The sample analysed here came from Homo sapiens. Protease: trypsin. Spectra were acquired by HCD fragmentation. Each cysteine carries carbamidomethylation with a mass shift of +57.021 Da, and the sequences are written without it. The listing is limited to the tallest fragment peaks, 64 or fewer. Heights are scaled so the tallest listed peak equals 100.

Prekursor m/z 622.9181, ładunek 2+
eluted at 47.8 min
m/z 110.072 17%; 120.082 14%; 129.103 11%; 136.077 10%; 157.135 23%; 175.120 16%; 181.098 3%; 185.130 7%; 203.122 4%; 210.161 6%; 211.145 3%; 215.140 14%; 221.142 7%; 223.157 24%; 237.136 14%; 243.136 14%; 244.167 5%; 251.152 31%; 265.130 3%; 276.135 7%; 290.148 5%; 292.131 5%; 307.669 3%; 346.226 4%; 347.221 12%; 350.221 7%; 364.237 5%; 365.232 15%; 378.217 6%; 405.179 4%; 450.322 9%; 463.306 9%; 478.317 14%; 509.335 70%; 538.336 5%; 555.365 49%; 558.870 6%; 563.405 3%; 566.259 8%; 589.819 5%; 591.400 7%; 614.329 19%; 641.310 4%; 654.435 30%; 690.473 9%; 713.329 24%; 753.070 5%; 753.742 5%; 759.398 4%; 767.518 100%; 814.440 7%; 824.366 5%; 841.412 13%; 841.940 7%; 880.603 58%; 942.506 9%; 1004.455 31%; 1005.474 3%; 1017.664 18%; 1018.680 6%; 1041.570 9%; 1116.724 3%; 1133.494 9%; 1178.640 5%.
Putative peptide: KVHILVPLIGR
Confidence: firm, 99%
Elemental formula: C59H105N17O12; Mass error: +7.1 ppm; Cleavages seen: 7 of 10; Protein: Chondroitin sulfate synthase 3 (CHSY3, Q70JA7); Residues: 620-630
Fragment matches: 110.072 is Imm-H, 175.120 is y1, 210.161 is b2-H2O, 211.145 is b2-NH3, 223.157 is internal HI-CO, 237.136 is internal VH, 251.152 is internal HI, 347.221 is b3-H2O, 350.221 is internal VHI, 364.237 is internal HIL, 365.232 is b3, 450.322 is a4, 463.306 is internal VHIL, 478.317 is b4, 509.335 is y9++, 538.336 is y5-NH3, 555.365 is y5, 558.870 is y10++, 563.405 is a5, 591.400 is b5, 654.435 is y6, 690.473 is b6, 767.518 is y7, 880.603 is y8, 1017.664 is y9, 1116.724 is y10